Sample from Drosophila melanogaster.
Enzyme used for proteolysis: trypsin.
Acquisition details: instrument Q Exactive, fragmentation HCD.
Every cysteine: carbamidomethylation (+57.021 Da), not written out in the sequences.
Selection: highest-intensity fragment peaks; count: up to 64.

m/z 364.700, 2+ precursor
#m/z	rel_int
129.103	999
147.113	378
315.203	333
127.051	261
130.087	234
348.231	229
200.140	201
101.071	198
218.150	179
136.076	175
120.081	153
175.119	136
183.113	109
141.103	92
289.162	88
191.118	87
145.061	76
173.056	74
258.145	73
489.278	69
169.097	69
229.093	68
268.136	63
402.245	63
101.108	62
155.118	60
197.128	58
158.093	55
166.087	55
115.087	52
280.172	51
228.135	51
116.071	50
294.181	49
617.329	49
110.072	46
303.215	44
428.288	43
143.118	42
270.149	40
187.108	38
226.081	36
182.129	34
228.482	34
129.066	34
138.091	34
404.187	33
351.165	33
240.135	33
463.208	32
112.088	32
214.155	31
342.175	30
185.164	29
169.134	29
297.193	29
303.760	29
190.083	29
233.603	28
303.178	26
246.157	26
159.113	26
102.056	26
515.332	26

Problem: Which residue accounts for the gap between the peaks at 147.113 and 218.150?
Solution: The spacing of 71.037 matches alanine (A), whose residue mass is 71.037.

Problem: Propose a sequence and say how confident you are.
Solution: GDQLPAK 98%

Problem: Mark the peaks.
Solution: 129.103 (y(1)-H2O), 147.113 (y(1)), 315.203 (y(3)), 130.087 (y(1)-NH3), 200.140 (y(2)-H2O), 101.071 (imm(Q)), 218.150 (y(2)), 145.061 (a(2)), 173.056 (b(2)), 101.108 (imm(K)), 428.288 (y(4)), 297.193 (y(3)-H2O)

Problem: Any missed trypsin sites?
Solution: None were missed.

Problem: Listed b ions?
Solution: b2.